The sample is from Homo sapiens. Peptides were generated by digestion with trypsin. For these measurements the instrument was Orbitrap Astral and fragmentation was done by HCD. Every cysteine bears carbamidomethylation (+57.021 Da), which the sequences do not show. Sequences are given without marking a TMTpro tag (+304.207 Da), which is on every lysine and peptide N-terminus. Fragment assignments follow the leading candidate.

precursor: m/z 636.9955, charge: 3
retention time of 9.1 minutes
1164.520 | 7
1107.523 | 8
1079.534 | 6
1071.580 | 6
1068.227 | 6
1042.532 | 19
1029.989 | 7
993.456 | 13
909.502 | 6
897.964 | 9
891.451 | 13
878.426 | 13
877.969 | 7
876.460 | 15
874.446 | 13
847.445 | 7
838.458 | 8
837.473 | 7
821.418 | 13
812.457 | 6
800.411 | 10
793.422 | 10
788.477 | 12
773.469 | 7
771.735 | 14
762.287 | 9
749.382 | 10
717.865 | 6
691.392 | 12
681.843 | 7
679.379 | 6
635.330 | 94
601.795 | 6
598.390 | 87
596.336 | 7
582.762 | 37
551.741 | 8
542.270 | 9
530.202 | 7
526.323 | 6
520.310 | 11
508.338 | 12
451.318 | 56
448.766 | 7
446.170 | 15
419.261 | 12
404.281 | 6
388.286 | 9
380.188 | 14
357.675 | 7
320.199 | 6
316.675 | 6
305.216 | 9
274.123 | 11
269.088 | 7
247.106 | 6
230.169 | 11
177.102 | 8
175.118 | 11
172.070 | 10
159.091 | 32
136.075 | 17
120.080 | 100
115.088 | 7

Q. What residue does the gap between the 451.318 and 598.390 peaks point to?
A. The gap is 147.072, which matches phenylalanine (F), residue mass 147.068.

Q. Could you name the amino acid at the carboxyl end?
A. Lysine, K.

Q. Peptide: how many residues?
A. 11 residues in total.

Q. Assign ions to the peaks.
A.
  451.318 y1 +K
  598.390 y2 +F
  419.261 b1 +N
  520.310 b2 +T
  635.330 b3 +D
  821.418 b4 +W
  878.426 b5 +G
  993.456 b6 +D
  1107.523 b7 +N
  1164.520 b8 +G
  172.070 internal NG
  120.080 imm(F)
  159.091 imm(W)
  305.216 tag ion

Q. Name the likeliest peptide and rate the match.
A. NTDWGDNGFFK
Certainty: confident

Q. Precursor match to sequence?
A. From the calculated m/z, 636.9960, an error of -0.9 ppm follows.

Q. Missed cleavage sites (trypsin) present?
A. None present.

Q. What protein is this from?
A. Cathepsin B (CTSB, P07858), residues 301 to 311.